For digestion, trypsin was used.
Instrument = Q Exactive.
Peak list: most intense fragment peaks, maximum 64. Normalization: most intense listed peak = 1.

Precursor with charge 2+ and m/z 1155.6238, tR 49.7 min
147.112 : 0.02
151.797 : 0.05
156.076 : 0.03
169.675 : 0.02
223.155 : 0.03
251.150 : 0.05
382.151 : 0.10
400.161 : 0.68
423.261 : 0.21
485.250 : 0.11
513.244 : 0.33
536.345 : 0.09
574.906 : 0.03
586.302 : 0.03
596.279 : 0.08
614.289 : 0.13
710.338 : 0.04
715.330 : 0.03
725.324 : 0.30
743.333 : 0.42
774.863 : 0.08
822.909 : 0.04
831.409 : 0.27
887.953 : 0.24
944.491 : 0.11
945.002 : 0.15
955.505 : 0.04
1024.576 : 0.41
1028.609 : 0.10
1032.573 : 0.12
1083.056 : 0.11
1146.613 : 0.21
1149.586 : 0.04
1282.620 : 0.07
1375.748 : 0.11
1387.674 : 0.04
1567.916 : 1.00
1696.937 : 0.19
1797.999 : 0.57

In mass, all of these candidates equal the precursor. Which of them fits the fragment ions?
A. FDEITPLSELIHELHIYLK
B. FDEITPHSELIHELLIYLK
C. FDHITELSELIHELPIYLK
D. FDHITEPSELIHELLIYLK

D
Per candidate, the matched b and y ions number 6 for A, 11 for B, 13 for C and 18 for D.

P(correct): 99%
Fragment assignments:
y1 147.112
internal HI-28 223.155
internal HI 251.150
b3-18 382.151
b3 400.161
y3 423.261
a4 485.250
b4 513.244
y4 536.345
b5-18 596.279
b5 614.289
b12^2 710.338
b6-18 725.324
b6 743.333
b13^2 774.863
b14^2 831.409
b15^2 887.953
b16^2 944.491
y17^2 1024.576
y8 1028.609
precursor-18^2 1146.613
b11 1282.620
y13 1567.916
y14 1696.937
y15 1797.999